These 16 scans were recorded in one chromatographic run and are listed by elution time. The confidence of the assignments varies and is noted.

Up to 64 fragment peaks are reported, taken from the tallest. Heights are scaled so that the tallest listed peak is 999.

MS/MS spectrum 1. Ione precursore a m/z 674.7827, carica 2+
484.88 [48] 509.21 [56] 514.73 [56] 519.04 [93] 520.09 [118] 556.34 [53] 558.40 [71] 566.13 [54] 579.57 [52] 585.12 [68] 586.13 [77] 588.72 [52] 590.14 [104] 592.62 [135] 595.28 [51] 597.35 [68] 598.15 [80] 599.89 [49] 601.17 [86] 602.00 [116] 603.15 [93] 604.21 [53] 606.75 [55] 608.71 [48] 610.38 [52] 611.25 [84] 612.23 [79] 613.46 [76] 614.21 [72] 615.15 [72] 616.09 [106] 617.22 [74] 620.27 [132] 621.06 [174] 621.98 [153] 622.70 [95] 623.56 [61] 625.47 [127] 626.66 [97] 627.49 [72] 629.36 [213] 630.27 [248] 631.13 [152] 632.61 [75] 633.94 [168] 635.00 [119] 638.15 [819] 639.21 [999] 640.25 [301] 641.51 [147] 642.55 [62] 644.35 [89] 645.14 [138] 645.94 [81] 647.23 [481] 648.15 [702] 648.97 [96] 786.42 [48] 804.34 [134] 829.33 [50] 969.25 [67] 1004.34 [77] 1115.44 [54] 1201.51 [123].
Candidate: SQQAEREY[Phospho]EK at M+1
Probability correct: 99%
Formula: C52H83N16O24P
From protein: Plexin-B2 (PLXNB2, O15031)
Neutral mass: 1347.551 Da (M+1 peak)
Labelled peaks: y3 (519.04) | y4-H2O (630.27) | y4 (648.15) | y4 M+1 (648.97) | y5-H2O (786.42) | y5 (804.34) | b7 (829.33) | y7 (1004.34) | y8-NH3 (1115.44) | b9 (1201.51)

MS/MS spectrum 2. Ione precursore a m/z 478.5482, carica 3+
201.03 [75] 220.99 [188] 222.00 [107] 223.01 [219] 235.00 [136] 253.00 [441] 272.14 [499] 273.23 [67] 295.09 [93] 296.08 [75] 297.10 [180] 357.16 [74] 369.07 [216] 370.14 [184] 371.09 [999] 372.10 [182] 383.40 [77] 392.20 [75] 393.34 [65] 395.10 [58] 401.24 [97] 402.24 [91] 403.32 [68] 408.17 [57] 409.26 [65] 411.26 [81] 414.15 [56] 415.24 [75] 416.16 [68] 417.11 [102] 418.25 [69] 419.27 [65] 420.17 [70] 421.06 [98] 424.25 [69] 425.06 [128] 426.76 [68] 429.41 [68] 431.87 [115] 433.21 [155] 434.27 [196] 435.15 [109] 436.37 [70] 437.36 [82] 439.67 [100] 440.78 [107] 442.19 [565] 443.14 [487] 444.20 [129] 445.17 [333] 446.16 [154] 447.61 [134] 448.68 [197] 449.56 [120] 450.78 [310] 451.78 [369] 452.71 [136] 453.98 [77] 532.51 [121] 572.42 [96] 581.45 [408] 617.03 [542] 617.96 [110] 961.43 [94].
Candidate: AEAEAGS[Phospho]PRPDPR at M+1
Probability correct: 99%
Formula: C55H90N19O24P
From protein: Epiplakin (EPPK1, P58107)
Neutral mass: 1432.623 Da (M+1 peak)
Labelled peaks: b2 (201.03) | y2 or b3 (272.14) | y6 2+ or y3-H2O (369.07) | b4 (401.24) | precursor-H3PO4 3+ (445.17) | b11-H3PO4 2+ or y10-H3PO4 2+ (532.51) | b11-H2O 2+ or y10-H2O 2+ (572.42) | y10 2+ or b11 2+ (581.45) | y11 2+ (617.03) | y8 (961.43)

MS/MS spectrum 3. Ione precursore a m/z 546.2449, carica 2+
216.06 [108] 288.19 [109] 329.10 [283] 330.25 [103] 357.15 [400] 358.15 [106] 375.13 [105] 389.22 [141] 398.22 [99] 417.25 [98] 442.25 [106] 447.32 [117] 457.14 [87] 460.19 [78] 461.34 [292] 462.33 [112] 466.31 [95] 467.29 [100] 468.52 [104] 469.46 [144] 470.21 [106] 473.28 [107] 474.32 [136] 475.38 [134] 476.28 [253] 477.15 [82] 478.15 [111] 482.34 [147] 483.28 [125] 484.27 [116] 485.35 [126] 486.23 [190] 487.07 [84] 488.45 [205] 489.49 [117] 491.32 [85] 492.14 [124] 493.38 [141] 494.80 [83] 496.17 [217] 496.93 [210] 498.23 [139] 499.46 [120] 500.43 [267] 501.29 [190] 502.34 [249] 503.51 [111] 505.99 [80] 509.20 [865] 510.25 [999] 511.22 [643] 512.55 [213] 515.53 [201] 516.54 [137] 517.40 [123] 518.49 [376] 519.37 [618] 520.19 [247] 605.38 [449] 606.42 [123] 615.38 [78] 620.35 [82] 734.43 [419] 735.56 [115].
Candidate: Y[Phospho]LEESTIR at M+1
Probability correct: 70%
Alternative assignments: Y[Phospho]LEETSIR at M+1 5%; something else 25%
Neutral mass: 1090.475 Da (M+1 peak)
Labelled peaks (top candidate): a1 (216.06) | y2 (288.19) | a2 (329.10) | b2 (357.15) | b2 M+1 (358.15) | y3 (389.22) | y4 (476.28) | y4 M+1 (477.15) | b3 (486.23) | b3 M+1 (487.07) | y5 (605.38) | y5 M+1 (606.42) | b4 (615.38) | y6 (734.43) | y6 M+1 (735.56)

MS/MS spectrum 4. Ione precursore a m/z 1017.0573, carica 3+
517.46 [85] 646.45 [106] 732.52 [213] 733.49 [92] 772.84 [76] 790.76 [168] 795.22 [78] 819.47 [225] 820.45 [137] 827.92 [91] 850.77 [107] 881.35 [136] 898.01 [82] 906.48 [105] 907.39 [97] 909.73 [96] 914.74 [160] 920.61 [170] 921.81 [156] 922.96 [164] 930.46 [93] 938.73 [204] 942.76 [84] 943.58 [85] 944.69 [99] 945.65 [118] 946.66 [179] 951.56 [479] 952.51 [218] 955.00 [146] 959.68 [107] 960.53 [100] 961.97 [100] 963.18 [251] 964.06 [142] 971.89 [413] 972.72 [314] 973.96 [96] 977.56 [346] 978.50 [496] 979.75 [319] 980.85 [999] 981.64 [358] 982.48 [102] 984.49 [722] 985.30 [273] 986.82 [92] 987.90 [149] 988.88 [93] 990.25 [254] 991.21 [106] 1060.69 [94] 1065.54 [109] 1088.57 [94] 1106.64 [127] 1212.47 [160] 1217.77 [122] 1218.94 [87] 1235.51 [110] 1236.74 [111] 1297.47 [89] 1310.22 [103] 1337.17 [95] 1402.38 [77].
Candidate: SEAAAPHTDAGGGLS[Phospho]S[Phospho]DEEEGTSSQAEAAR at M+1
Probability correct: 30%
Alternative assignments: S[Phospho]EAAAPHTDAGGGLSS[Phospho]DEEEGTSSQAEAAR at M+1 20%; S[Phospho]EAAAPHTDAGGGLS[Phospho]SDEEEGTSSQAEAAR at M+1 15%; SEAAAPHT[Phospho]DAGGGLSS[Phospho]DEEEGTSSQAEAAR at M+1 10%; something else 25%
Neutral mass: 3048.150 Da (M+1 peak)
Labelled peaks (top candidate): y5 (517.46) | b7-H2O (646.45) | y7 (732.52) | y7 M+1 (733.49) | y8 (819.47) | y8 M+1 (820.45) | y9 (920.61) | b19-H3PO4 2+ (922.96) | y18-H3PO4 2+ (943.58) | b10 (951.56) | b10 M+1 (952.51) | b19 2+ (971.89) | y10 (977.56) | precursor-H3PO4 3+ (984.49) | b12 (1065.54) | y11-H2O (1088.57) | y11 (1106.64) | b25-H3PO4 2+ or b14-H2O (1217.77) | y25 2+ (1310.22) | b28 2+ (1402.38)

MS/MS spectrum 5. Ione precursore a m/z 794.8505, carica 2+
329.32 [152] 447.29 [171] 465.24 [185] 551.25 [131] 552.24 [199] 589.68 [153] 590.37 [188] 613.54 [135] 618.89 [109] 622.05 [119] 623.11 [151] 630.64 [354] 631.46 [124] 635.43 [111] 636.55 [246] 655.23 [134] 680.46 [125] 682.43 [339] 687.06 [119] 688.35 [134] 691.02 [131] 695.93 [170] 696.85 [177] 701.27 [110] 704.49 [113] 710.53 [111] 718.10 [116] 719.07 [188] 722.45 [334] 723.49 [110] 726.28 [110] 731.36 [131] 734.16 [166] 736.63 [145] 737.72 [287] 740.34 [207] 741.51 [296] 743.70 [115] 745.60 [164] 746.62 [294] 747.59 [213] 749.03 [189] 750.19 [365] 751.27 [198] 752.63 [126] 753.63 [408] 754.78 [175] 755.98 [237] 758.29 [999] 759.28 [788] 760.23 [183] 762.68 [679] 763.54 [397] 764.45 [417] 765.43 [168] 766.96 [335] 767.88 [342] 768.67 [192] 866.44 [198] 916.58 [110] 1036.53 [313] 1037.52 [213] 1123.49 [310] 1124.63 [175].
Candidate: DIVHSGLAY[Phospho]TM[Oxidation]ER at M+1
Probability correct: 50%
Alternative assignments: DIVHSGLAYT[Phospho]M[Oxidation]ER at M+1 30%; something else 20%
Neutral mass: 1587.686 Da (M+1 peak)
Labelled peaks (top candidate): b4-H2O (447.29) | b4 (465.24) | y4 or b5 (552.24) | y10 2+ (630.64) | y11 2+ (680.46) | b7-H2O (704.49) | b7 (722.45) | b7 M+1 (723.49) | y6 (866.44) | y8 or b9 (1036.53) | y9 (1123.49) | y9 M+1 (1124.63)

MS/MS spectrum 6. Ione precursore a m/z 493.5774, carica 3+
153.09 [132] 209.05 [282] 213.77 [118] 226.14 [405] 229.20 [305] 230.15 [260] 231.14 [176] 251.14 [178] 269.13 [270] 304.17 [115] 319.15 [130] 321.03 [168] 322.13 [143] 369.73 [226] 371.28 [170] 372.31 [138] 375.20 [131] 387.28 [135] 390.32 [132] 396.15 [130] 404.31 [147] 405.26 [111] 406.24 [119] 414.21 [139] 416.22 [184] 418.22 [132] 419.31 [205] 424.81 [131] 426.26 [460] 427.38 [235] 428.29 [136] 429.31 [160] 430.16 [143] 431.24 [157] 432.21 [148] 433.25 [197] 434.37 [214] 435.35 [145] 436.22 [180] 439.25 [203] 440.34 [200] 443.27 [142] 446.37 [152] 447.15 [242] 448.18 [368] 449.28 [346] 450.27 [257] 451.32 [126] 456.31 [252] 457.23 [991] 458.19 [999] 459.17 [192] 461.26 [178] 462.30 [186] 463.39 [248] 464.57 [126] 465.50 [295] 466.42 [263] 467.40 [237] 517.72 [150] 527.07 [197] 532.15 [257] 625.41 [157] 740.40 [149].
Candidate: no reliable match
Neutral mass: 1477.710 Da

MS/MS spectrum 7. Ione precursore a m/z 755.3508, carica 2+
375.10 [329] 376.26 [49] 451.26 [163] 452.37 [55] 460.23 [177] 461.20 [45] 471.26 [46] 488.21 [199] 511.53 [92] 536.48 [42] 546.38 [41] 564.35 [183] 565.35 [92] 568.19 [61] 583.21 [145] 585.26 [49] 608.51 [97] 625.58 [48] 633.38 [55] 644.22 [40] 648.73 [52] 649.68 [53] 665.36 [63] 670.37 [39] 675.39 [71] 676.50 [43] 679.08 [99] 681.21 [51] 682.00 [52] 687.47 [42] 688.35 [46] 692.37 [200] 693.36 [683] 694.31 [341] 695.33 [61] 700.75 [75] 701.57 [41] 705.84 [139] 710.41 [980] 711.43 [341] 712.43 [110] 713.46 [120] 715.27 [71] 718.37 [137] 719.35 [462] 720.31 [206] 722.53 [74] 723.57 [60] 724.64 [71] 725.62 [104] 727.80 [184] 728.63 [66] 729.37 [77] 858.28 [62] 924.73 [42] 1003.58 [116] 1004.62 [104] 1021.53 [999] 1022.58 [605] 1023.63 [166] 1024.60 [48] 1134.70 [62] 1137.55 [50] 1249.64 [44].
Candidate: MQDIPIY[Phospho]ANVHK at M+1
Probability correct: 99%
Formula: C64H102N17O21PS
From protein: Arf-GAP with Rho-GAP domain, ANK repeat and PH domain-containing protein 2 (ARAP2, Q8WZ64)
Neutral mass: 1508.687 Da (M+1 peak)
Labelled peaks: b3 (375.10) | b3 M+1 (376.26) | a4 (460.23) | b4-NH3 (471.26) | b4 (488.21) | y8 2+ (511.53) | b5 (585.26) | a6 (670.37) | y8 (1021.53) | y8 M+1 (1022.58) | y9 (1134.70) | y10 (1249.64)

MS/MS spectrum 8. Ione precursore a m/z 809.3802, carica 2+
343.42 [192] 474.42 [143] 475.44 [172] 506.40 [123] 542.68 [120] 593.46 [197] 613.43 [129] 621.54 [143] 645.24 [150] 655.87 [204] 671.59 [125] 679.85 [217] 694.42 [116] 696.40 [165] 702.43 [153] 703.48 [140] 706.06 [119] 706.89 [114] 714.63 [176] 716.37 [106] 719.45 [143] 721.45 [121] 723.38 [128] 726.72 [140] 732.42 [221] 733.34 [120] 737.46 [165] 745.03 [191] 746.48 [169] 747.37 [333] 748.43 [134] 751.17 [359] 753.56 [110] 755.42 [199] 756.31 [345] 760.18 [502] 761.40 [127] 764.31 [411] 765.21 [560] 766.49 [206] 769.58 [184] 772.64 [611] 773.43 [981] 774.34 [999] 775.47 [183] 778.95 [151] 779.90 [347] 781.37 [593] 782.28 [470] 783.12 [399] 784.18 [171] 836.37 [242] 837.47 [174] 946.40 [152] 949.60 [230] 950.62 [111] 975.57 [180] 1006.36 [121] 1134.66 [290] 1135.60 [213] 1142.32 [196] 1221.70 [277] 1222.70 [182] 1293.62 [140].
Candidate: GPGLASGQLY[Phospho]SYPAR at M+1
Probability correct: 85%
Alternative assignments: GPGLASGQ[Deamidated]LY[Phospho]SYPAR 5%
Formula: C69H106N19O24P
From protein: Zinc finger protein ubi-d4 (DPF2, Q92785)
Neutral mass: 1616.746 Da (M+1 peak)
Labelled peaks (top candidate): y3 (343.42) | y7 2+ (475.44) | y4 (506.40) | y5 (593.46) | a9 (753.56) | y6 (836.37) | y7 (949.60) | y7 M+1 (950.62) | y9 (1134.66) | y9 M+1 (1135.60) | y10 (1221.70) | y10 M+1 (1222.70)

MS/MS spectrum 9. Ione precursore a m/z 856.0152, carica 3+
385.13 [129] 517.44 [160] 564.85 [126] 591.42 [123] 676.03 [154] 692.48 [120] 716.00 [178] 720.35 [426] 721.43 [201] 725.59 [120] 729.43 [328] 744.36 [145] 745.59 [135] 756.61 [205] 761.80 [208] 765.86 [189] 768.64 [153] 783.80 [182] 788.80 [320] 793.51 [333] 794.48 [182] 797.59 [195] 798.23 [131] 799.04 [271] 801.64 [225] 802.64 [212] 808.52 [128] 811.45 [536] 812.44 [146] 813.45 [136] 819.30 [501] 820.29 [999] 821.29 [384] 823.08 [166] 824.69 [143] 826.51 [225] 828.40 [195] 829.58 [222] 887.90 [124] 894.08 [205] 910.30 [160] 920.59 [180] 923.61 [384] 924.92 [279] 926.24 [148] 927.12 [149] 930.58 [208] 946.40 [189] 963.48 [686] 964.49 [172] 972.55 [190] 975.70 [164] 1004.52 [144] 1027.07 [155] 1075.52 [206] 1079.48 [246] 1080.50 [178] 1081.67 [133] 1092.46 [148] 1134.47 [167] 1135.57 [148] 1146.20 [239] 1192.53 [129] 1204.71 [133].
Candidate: ALLSSSGLNEY[Phospho]EEENEEEDAEK at M+1
Probability correct: 75%
Alternative assignments: ALLSSSGLN[Deamidated]EY[Phospho]EEENEEEDAEK 10%; something else 15%
From protein: Sodium-dependent glucose transporter 1 (MFSD4B, Q5TF39)
Neutral mass: 2565.024 Da (M+1 peak)
Labelled peaks (top candidate): b4 (385.13) | y5 (591.42) | y11 2+ (676.03) | y6 (720.35) | y6 M+1 (721.43) | b8 (729.43) | y12 2+ (797.59) | b9-NH3 (826.51) | b16 2+ (923.61) | y8-NH3 (946.40) | y8 (963.48) | y8 M+1 (964.49) | b10 (972.55) | y15 2+ (975.70) | y9 (1092.46) | y19 2+ (1134.47)

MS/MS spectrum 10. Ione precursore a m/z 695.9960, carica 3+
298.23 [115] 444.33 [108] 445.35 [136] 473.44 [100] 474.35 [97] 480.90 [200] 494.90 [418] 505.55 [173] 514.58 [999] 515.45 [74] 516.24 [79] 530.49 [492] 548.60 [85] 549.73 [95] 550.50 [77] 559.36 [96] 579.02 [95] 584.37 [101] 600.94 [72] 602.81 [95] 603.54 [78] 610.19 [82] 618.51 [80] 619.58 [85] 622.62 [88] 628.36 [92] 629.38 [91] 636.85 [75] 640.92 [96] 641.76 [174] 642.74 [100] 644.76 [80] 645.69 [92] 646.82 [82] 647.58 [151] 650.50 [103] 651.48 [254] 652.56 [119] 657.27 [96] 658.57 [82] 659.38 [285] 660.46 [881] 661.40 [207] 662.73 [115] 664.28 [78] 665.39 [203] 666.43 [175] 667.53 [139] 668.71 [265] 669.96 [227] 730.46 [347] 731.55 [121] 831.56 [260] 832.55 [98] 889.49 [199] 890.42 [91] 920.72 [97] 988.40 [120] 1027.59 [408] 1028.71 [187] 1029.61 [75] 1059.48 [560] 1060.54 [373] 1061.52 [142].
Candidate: PSSINY[Phospho]M[Oxidation]VAPVTGNDVGIR
Probability correct: 45%
Alternative assignments: PS[Phospho]SINYM[Oxidation]VAPVTGNDVGIR 20%; PSS[Phospho]INYM[Oxidation]VAPVTGNDVGIR 20%
From protein: Syntenin-1 (SDCBP, O00560)
Neutral mass: 2084.966 Da
Labelled peaks (top candidate): y4 (444.33) | b8 2+ (494.90) | y10 2+ (514.58) | b9 2+ (530.49) | y5 (559.36) | b10 2+ (579.02) | b11 2+ (628.36) | b12-H2O 2+ (669.96) | y7 (730.46) | y7 M+1 (731.55) | y8 (831.56) | y8 M+1 (832.55) | b7 (889.49) | b7 M+1 (890.42) | b8 (988.40) | y10 (1027.59) | y10 M+1 (1028.71) | b9 (1059.48) | b9 M+1 (1060.54)

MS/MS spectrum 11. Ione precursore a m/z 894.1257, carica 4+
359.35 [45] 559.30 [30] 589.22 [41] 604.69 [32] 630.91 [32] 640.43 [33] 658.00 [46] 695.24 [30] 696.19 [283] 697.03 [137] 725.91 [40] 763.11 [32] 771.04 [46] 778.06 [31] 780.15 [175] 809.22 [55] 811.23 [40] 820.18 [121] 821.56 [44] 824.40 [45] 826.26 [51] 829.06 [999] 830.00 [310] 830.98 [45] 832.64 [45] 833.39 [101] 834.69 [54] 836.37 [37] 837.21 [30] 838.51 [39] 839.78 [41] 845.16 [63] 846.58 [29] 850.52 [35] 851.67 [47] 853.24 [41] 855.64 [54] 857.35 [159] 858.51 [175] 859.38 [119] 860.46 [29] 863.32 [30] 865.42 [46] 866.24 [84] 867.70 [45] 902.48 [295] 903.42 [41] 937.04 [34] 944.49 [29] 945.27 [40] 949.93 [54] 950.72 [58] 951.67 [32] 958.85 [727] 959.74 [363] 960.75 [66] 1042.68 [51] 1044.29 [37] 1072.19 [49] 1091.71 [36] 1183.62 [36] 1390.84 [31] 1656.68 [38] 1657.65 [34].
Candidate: M[Oxidation]LPHAPGVQMQAIPEDAIPEES[Phospho]GDEDEDDPDK at M+2
Probability correct: 45%
Alternative assignments: MLPHAPGVQM[Oxidation]QAIPEDAIPEES[Phospho]GDEDEDDPDK at M+2 30%; MLPHAPGVQ[Deamidated]M[Oxidation]QAIPEDAIPEES[Phospho]GDEDEDDPDK at M+1 5%; MLPHAPGVQM[Oxidation]Q[Deamidated]AIPEDAIPEES[Phospho]GDEDEDDPDK at M+1 5%
From protein: Histone deacetylase 1 (HDAC1, Q13547)
Neutral mass: 3572.474 Da (M+2 peak)
Labelled peaks (top candidate): y3 (359.35) | y5 (589.22) | b13 2+ (696.19) | y13 2+ or y14-H3PO4 2+ (780.15) | y14 2+ (829.06) | y7 (833.39) | y15-H3PO4 2+ (836.37) | b16-H2O 2+ (857.35) | b16 2+ (866.24) | b18 2+ (958.85) | y21 2+ (1183.62) | b13 (1390.84)

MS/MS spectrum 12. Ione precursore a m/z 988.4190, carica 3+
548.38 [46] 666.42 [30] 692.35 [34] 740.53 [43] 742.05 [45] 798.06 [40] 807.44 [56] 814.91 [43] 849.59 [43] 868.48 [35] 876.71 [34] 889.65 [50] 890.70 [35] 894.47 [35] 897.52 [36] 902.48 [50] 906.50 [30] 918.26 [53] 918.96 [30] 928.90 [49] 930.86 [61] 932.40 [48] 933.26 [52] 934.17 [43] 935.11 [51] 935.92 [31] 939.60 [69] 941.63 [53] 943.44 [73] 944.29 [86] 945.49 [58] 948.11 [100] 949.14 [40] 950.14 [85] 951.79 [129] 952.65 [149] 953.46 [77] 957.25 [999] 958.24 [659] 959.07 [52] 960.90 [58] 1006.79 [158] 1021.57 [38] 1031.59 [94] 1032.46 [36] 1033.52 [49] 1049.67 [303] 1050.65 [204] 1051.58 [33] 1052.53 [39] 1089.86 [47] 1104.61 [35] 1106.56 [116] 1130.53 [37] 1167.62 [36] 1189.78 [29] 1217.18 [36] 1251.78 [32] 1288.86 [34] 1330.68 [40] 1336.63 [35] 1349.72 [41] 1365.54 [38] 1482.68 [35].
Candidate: LAEGSAYEEVPTSM[Oxidation]MY[Phospho]SENDISNSIK at M+2
Probability correct: 55%
Alternative assignments: LAEGSAYEEVPTSMM[Oxidation]Y[Phospho]SENDISNSIK at M+2 30%; something else 15%
From protein: 1-phosphatidylinositol 4,5-bisphosphate phosphodiesterase gamma-1 (PLCG1, P19174)
Neutral mass: 2962.235 Da (M+2 peak)
Labelled peaks (top candidate): y5 (548.38) | b7 (692.35) | b9-H2O (932.40) | y16-H2O 2+ (948.11) | b9 (950.14) | y16 2+ (957.25) | y17 2+ (1006.79) | b10-H2O (1031.59) | b10-H2O M+1 (1032.46) | b10 (1049.67) | b10 M+1 (1050.65) | y10 (1106.56) | y20 2+ (1217.18) | y11 (1349.72)

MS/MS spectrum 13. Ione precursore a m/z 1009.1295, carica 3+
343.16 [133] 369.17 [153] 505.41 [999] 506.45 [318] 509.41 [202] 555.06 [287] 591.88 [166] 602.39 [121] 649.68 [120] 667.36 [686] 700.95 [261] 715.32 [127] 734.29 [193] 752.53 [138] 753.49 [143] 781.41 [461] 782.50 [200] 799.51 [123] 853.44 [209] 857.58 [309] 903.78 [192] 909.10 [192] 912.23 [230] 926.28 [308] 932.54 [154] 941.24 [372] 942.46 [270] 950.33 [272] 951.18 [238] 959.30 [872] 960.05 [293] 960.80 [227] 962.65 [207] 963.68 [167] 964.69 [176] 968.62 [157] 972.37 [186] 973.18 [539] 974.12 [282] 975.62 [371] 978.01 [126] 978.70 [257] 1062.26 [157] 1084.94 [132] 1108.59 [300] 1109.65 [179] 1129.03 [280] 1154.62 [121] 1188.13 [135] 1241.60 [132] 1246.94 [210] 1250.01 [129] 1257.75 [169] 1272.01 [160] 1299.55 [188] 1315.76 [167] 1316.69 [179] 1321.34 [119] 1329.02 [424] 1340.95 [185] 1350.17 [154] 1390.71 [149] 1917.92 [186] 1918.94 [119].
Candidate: NVLTVGSVSSEELDEN[Deamidated]Y[Phospho]VPMNPNSPPR
Probability correct: 80%
Alternative assignments: something else 20%
Neutral mass: 3024.367 Da
Labelled peaks: y3 (369.17) | y9 2+ (505.41) | b5-H2O (509.41) | y10 2+ (555.06) | y6 (667.36) | b8-H2O (752.53) | b8-NH3 (753.49) | y7 (781.41) | y7 M+1 (782.50) | b9 (857.58) | b17 2+ (959.30) | y18 2+ (1084.94) | y10 (1108.59) | y10 M+1 (1109.65) | y22 2+ (1250.01) | y23 2+ (1299.55) | b13 (1315.76) | b24 2+ (1329.02) | y24 2+ (1350.17) | b17 (1917.92) | b17 M+1 (1918.94)

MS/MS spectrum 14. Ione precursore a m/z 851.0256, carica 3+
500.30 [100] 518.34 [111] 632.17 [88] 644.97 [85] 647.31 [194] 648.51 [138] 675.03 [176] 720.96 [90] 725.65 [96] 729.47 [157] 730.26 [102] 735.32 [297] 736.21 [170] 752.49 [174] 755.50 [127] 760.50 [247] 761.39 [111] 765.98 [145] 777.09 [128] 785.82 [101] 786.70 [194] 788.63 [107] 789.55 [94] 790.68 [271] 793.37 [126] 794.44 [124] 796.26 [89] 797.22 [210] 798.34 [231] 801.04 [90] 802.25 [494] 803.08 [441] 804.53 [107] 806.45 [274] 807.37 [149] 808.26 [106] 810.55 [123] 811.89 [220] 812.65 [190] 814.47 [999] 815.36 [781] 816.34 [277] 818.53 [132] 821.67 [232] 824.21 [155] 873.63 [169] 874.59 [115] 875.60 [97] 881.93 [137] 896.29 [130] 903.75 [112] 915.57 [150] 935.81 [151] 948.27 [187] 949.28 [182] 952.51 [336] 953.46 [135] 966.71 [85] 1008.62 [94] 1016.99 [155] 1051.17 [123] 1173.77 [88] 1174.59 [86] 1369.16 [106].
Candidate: S[Phospho]HY[Phospho]ADVDPENQNFLLESNLGK at M+1
Probability correct: 75%
Alternative assignments: S[Phospho]HY[Phospho]ADVDPENQN[Deamidated]FLLESNLGK 10%; S[Phospho]HY[Phospho]ADVDPEN[Deamidated]QNFLLESNLGK 10%
From protein: Sodium-coupled neutral amino acid symporter 2 (SLC38A2, Q96QD8)
Neutral mass: 2550.055 Da (M+1 peak)
Labelled peaks (top candidate): y5-H2O (500.30) | y5 (518.34) | y11 2+ (632.17) | b10 2+ (644.97) | y6 (647.31) | b6-H3PO4 (735.32) | b6-H3PO4 M+1 (736.21) | y7 (760.50) | y7 M+1 (761.39) | b12 2+ (765.98) | y14 2+ (802.25) | y8 (873.63) | y8 M+1 (874.59) | b7 (948.27) | b15 2+ (952.51) | y17 2+ (966.71) | b16 2+ (1016.99)

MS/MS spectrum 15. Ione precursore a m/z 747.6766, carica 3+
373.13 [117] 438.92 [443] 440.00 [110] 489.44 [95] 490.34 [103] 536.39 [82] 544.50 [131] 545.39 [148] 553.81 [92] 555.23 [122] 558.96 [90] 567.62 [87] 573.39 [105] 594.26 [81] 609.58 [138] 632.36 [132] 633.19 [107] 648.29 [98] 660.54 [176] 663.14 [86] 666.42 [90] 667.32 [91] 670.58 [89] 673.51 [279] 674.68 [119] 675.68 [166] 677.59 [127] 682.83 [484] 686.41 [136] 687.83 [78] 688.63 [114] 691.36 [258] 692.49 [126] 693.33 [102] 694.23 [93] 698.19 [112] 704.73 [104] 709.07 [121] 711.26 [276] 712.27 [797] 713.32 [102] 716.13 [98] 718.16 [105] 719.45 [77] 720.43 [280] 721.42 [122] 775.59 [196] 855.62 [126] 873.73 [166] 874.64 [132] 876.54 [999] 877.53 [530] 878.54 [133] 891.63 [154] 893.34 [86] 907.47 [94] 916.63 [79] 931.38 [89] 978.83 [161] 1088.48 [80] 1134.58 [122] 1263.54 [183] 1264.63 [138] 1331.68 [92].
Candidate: unknown
Neutral mass: 2240.008 Da

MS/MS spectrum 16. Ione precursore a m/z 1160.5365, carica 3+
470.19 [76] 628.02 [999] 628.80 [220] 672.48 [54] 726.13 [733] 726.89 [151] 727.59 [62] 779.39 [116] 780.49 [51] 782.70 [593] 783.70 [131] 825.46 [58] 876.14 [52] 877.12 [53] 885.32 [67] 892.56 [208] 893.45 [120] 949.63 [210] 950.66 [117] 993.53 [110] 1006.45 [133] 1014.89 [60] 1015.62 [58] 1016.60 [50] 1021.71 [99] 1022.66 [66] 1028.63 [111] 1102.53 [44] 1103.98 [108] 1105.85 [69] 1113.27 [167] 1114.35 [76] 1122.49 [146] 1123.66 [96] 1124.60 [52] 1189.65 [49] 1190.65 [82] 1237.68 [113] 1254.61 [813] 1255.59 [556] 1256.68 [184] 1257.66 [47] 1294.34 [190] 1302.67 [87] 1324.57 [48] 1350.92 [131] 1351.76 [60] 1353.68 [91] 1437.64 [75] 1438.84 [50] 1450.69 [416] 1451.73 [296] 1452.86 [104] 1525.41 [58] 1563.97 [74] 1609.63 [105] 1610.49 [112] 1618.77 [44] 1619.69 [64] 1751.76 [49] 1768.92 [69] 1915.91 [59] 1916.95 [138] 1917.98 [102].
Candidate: YSSDPTGALTEDSIDDTFLPVPEY[Phospho]INQSVPK at M+1
Probability correct: 90%
Formula: C151H229N34O58P
From protein: Epidermal growth factor receptor (EGFR, P00533)
Neutral mass: 3478.588 Da (M+1 peak)
Labelled peaks: y10 2+ (628.02) | y6 (672.48) | y12 2+ (726.13) | b8 (779.39) | b8 M+1 (780.49) | y13 2+ (782.70) | b16-H2O 2+ (825.46) | b17-H2O 2+ (876.14) | b9 (892.56) | b9 M+1 (893.45) | b18-H2O 2+ (949.63) | b10 (993.53) | b19 2+ (1014.89) | y17 2+ (1021.71) | y8 (1028.63) | b21-H2O 2+ (1103.98) | b21 2+ (1113.27) | b11 (1122.49) | b11 M+1 (1123.66) | b12 (1237.68) | y10 (1254.61) | y10 M+1 (1255.59) | y22 2+ (1294.34) | b13 (1324.57) | y23 2+ (1350.92) | y11 (1353.68) | b14 (1437.64) | y12 (1450.69) | y12 M+1 (1451.73) | b27 2+ (1525.41) | y13 (1563.97) | b17 (1768.92) | b18 (1915.91)

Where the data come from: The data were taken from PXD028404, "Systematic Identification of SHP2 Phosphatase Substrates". Sample species: Homo sapiens. EGF-stimulated HEK293 cells; tryptic digestion; phosphopeptides enriched by PolyMAC after immunoprecipitation, or by PT66 pY antibody plus PolyMAC for global analysis; LC-MS/MS on LTQ Orbitrap Velos; Proteome Discoverer 2.2. Sample conditions: strain: HEK293 SHP2 knockout; material: cells; genotype: SHP2 C459S/D425A substrate-trapping mutant; treatment: EGF; extract: global, PT66 phosphotyrosine antibody and PolyMAC enrichment. The digest was prepared with trypsin. MS/MS on LTQ Orbitrap Velos, fragmentation by CID. Expect fragment mass errors of up to 0.5 m/z.